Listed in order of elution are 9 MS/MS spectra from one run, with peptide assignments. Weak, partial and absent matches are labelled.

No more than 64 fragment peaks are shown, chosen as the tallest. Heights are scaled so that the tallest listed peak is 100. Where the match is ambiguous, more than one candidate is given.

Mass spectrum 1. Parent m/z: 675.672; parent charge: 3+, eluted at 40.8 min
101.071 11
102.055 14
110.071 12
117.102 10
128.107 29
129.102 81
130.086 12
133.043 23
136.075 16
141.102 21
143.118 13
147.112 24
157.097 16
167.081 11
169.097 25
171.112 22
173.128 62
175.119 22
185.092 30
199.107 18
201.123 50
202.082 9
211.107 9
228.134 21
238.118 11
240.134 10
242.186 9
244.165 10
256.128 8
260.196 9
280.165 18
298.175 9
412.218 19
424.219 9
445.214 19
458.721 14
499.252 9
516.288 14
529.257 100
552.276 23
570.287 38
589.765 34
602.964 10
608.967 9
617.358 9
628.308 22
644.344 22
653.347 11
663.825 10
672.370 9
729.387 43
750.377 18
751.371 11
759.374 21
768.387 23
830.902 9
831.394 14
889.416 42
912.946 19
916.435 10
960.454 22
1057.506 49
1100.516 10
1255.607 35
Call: VTPSLNSAPTPAC(cam)GSTSHLK
Confidence in the match: 99%
Runners-up: none found
Ion assignments:
y10^2	529.26
y1-H2O	129.10
a2	173.13
b2	201.12
y10	1057.51
y7	729.39
y8	889.42
int PSLNSA	570.29
y12	1255.61
int PS	185.09
int AP	169.10
y1	147.11
Imm-C(cam)	133.04
int TP-CO	171.11
y12^2	628.31
y9	960.45
int LN	228.13
int AP-CO	141.10
int PSLN	412.22
y18^2	912.95
y8^2	445.21
b3-H2O	280.17
int TP	199.11
int PS-CO	157.10
Imm-H	110.07
y1-NH3	130.09
int SAP-H2O	238.12
int PS-H2O	167.08
y13^2	663.83
int PSLNS	499.25
y2	260.20
b3	298.18
int NS	202.08
y18^3	608.97
y2-H2O	242.19
y6	672.37
int SAP	256.13

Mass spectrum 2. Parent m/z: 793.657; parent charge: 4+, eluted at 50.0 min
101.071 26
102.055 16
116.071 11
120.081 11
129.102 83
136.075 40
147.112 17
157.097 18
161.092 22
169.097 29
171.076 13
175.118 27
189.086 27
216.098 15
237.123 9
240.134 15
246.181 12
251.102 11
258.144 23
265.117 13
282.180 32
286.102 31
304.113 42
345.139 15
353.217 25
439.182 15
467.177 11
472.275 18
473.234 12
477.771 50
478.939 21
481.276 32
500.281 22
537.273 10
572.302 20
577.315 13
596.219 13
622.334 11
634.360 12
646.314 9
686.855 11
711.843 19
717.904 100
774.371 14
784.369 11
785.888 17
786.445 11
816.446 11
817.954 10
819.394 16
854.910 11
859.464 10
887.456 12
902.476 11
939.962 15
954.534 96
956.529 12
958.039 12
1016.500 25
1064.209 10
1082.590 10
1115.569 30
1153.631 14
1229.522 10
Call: TSDYEQSETSKPALAQPALAQPASAKPVER at M+1
Confidence in the match: 90%
Runners-up: none found
Ion assignments:
y14^2	717.90
y9	954.53
y9^2	477.77
b3	304.11
Imm-Y	136.08
int PALAQ	481.28
int PAL	282.18
b3-H2O	286.10
int PA	169.10
y1	175.12
b2	189.09
Imm-Q	101.07
int PALA	353.22
a2	161.09
y4	500.28
y14^3	478.94
Imm-E	102.06
int EQS	345.14
int QS	216.10
a4	439.18
y11	1153.63
y11^2	577.32
b5	596.22
b2-H2O	171.08
y19^2	958.04
b4	467.18
y7	786.45
y24^3	816.45
y10	1082.59

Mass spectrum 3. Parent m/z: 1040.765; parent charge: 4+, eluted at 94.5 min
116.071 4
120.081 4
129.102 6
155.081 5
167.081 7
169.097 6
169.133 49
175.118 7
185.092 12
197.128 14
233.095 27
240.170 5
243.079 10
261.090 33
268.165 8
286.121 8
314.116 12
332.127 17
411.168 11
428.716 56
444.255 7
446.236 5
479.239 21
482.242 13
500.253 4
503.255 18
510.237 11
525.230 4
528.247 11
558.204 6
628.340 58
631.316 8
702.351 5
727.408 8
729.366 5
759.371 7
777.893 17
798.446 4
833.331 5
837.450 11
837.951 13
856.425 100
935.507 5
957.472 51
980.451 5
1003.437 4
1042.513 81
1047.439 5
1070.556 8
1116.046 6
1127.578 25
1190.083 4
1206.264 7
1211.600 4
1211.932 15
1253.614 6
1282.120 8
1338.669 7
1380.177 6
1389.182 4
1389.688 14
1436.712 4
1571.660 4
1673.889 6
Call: EMAPVPGTTTTTTSVKKEELVPSEEDFQGITPGAQGPSSR
Confidence in the match: 90%
Runners-up: none found
Ion assignments:
y9	856.43
y9^2	428.72
y10	957.47
int PV-CO	169.13
b2	261.09
a2	233.10
y12	1127.58
y10^2	479.24
y5	503.26
b3	332.13
y35^3+i	1211.93
int PV	197.13
int PS	185.09
b3-H2O	314.12
b5-H2O	510.24
b5	528.25
b4-H2O	411.17
b2-H2O	243.08
y11	1070.56
int APV	268.17
y6	631.32
y8	759.37
int PS-H2O	167.08
y1	175.12
int PSEED	558.20
int AP	169.10
y19^2	980.45
y4	446.24
int PG	155.08
y7	702.35
y27^2	1436.71
y35^3	1211.60
Imm-F	120.08
a5	500.25

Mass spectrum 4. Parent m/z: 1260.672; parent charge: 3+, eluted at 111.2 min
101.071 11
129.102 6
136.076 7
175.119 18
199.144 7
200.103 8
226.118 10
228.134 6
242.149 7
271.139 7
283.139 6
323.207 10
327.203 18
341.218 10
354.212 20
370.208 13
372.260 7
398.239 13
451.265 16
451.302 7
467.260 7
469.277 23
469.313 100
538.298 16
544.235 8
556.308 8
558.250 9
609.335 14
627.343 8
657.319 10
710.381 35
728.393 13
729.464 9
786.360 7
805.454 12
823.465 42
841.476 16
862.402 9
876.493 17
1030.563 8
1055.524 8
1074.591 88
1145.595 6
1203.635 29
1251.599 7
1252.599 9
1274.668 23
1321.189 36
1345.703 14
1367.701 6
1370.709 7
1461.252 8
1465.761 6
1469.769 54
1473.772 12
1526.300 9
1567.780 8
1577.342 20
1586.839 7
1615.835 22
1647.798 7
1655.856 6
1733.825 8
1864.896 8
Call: VVQAASATLPTVPQKPSQNFQIQAAEPTPTQVYIR at M+1
Confidence in the match: 90%
Runners-up: none found
Ion assignments:
y9	1074.59
y26^2	1469.77
b9-H2O	823.47
y23^2	1321.19
b8-H2O	710.38
y10	1203.64
y11	1274.67
b5	469.28
int PQK	354.21
y1	175.12
b3	327.20
y7	876.49
y3	451.27
b6-H2O	538.30
b9	841.48
y12	1345.70
b7-H2O	609.34
b4	398.24
b8	728.39
int QIQ	370.21
y13	1473.77
Imm-Q	101.07
int PQ	226.12
y27^2	1526.30
y26-NH3^2	1461.25
b6	556.31
b7	627.34
int QA	200.10
y14	1586.84
b2	199.14
Imm-Y	136.08
int QAA	271.14
int QI	242.15
y24^2	1370.71
int VQ	228.13
y30^2	1655.86

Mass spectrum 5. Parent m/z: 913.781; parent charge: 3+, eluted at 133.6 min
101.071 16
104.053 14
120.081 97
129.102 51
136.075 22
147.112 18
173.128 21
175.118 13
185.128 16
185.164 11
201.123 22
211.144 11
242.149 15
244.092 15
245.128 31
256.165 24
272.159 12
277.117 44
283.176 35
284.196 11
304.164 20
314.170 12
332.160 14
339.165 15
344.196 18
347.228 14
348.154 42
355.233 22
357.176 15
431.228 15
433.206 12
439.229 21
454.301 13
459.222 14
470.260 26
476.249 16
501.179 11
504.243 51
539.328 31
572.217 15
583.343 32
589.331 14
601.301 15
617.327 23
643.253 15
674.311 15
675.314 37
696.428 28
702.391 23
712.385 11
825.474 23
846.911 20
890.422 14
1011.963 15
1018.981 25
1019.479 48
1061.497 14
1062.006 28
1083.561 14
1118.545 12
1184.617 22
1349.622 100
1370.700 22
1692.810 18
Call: GVFEAIVDQSPFVPEETMEEQKTK at M+1
Confidence in the match: 90%
Runners-up: none found
Ion assignments:
y11	1349.62
Imm-F	120.08
b5	504.24
a2	129.10
int FEA	348.15
y11^2	675.31
y18^2+i	1062.01
b6	617.33
y14^2	846.91
b3	304.16
y14	1692.81
y1	147.11
int PFV	344.20
a5	476.25
Imm-Q	101.07
y17^2	1011.96
int SPFV	431.23
y15^2	890.42
Imm-M	104.05
a6	589.33
int SPF	332.16
y18^2	1061.50
int EAI	314.17
b4	433.21
int AIV	284.20

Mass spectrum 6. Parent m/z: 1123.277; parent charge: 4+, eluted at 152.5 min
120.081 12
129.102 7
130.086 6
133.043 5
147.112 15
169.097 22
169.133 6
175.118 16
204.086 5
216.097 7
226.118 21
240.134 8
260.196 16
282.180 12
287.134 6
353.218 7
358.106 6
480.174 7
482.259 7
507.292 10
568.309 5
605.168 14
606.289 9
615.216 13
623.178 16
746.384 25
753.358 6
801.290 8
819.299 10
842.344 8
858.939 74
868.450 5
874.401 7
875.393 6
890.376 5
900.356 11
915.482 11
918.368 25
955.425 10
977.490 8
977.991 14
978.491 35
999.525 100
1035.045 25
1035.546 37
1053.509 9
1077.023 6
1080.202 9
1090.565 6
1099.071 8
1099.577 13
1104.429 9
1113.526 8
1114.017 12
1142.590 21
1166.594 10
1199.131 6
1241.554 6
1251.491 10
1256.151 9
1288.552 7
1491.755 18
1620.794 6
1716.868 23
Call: EMDSC(cam)PVVGEFPC(cam)QNDINLSQAPALPQPEVIQNMTEFKR at M+1
Confidence in the match: 80%
Runners-up: EMDSC(cam)PVVGEFPC(cam)QN(deam)DINLSQAPALPQPEVIQNMTEFKR 5%
Ion assignments, assuming the first:
y17^2	999.53
y14^2	858.94
y18^2+i	1035.55
y12^2	746.38
b8	918.37
y18^2	1035.05
y14	1716.87
int AP	169.10
y20^2	1142.59
int PQ	226.12
y12	1491.76
b5	623.18
y1	175.12
b5-H2O	605.17
y19^2+i	1099.58
int PC(cam)QND	615.22
int PAL	282.18
Imm-F	120.08
y15^2	915.48
b8-H2O	900.36
b7	819.30
int PALPQ	507.29
b11	1251.49
y9	1166.59
b10	1104.43
y28^3	1080.20
y8	1053.51
y22^2	1256.15
int APA	240.13
b7-H2O	801.29
y19^2	1099.07
int PVVGE	482.26
int SQ	216.10
int PVVG	353.22
b3-H2O	358.11
int SQA	287.13
y21^2	1199.13
y19-NH3^2	1090.57
a8	890.38
Imm-C(cam)	133.04

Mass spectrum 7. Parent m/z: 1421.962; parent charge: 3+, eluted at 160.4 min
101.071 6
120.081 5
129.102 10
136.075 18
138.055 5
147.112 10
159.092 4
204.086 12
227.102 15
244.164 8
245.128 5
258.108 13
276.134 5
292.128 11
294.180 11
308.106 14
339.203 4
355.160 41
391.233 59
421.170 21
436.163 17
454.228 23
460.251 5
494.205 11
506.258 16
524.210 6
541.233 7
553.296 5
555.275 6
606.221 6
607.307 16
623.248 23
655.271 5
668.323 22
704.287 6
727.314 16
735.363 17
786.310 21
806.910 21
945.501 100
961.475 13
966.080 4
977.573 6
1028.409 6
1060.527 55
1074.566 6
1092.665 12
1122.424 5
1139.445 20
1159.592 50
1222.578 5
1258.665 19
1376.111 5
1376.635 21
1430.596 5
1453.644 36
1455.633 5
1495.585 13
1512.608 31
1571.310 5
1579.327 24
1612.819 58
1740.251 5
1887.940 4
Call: MAYQEYPNSQNWPEDTNFC(cam)FQPEQVVDPIQTDPFK at M+1
Confidence in the match: 75%
Runners-up: MAYQEYPNSQNWPEDTN(deam)FC(cam)FQPEQVVDPIQTDPFK 10%
The 1 Da shift has two readings: isotope or deamidation.
Ion assignments, assuming the first:
y8	945.50
y3	391.23
y14	1612.82
y9	1060.53
y10	1159.59
int QPE	355.16
b12	1512.61
int PEQV	454.23
b5	623.25
int PEQVVD	668.32
y14^2	806.91
b6	786.31
int YQE	421.17
y11	1258.67
Imm-Y	136.08
y6	735.36
int C(cam)FQ	436.16
y5	607.31
int PNSQNW	727.31
y4	506.26
int PE	227.10
int FC(cam)	308.11
int QE	258.11
b12-NH3	1495.59
b4	494.21
int YQ	292.13
y2	294.18
y1-H2O	129.10
y1	147.11
int PNSQN	541.23
int PIQTD	555.28
b5-NH3	606.22
int PEDTNF	704.29
Imm-Q	101.07
int PEQVV	553.30
Imm-F	120.08
int FQ	276.13
int PF	245.13
int PIQ	339.20
y16	1887.94
Imm-W	159.09

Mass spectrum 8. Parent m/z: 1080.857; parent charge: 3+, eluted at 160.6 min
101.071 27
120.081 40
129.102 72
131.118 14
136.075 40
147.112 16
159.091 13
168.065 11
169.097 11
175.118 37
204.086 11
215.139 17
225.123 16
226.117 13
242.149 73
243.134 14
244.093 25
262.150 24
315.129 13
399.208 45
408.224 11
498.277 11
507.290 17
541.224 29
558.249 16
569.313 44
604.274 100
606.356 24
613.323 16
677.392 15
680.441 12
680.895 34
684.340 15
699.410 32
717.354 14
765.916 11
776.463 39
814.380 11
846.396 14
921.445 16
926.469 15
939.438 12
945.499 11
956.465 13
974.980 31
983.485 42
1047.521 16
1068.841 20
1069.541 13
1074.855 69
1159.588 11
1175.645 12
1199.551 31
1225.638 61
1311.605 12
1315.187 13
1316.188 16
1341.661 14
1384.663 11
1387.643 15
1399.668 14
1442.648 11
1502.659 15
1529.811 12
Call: QDAKDPTSLLGVLQAEADSTSEGLEDAVHSR at M+1
Confidence in the match: 75%
Runners-up: QDAKDPTSLLGVLQ(deam)AEADSTSEGLEDAVHSR 15%
The 1 Da shift has two readings: isotope or deamidation.
Ion assignments, assuming the first:
int LQ	242.15
prec-NH3^3	1074.86
b12	1225.64
y3	399.21
y5	569.31
y9	983.49
y1	175.12
y11	1199.55
b5-NH3	541.22
a1	101.07
b2	244.09
y2	262.15
int LE-CO	215.14
int LE-H2O	225.12
b12^2	613.32
b5	558.25
y8	926.47
y14	1502.66
y13	1387.64
y6	684.34
y26^2	1341.66
int LE	243.13
b3	315.13
b9	956.47
b10	1069.54
b9-NH3	939.44
y4	498.28

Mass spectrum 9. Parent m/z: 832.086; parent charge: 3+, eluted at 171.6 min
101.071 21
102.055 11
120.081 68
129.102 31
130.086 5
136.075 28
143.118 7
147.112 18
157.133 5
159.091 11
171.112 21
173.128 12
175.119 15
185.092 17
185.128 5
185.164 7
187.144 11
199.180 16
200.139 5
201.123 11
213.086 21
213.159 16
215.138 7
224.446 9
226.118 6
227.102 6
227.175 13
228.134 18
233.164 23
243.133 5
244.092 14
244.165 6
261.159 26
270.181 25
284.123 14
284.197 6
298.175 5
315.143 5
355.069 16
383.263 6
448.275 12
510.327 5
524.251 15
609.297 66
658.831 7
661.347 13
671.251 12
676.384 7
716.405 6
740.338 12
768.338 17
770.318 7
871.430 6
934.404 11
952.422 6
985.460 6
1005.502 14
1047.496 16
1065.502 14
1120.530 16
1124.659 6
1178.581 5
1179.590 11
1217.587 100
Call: IFEAC(cam)FPSILVPDAEEEVTSLK
Confidence in the match: 99%
Runners-up: none found
Ion assignments:
y11	1217.59
Imm-F	120.08
y11^2	609.30
y1-H2O	129.10
b2	261.16
a2	233.16
int PD	213.09
y1	147.11
b6	768.34
int PS	185.09
y10	1120.53
int LV	213.16
int IL-CO	199.18
b9-H2O	1047.50
y9	1005.50
int PDA	284.12
b9	1065.50
int IL	227.18
int SI-CO	173.13
int PDAEEE	671.25
a6	740.34
y4	448.28
b8-H2O	934.40
Imm-E	102.06
int SI	201.12
y6	676.38
y12^2	658.83
int LV-CO	185.16
b8	952.42
y1-NH3	130.09
b10	1178.58
int PSI	298.18
int PSILV	510.33

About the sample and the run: The sample originates from Homo sapiens. The study tests whether neural progenitor cells derived from patient induced pluripotent stem cells model a homoplasmic MT-ATP6 mitochondrial DNA mutation, and uses them for phenotype-based drug screening. The proteomics runs profile seven cell samples, each measured as a single unfractionated run and as strong cation exchange fractions. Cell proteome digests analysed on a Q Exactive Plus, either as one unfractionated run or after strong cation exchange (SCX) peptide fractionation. Conditions of this sample: method: strong cation exchange fractionation; extract: strong cation exchange peptide fraction; fraction: SCX fraction 4. Proteins were subjected to digestion with trypsin. The fragmentation method was HCD.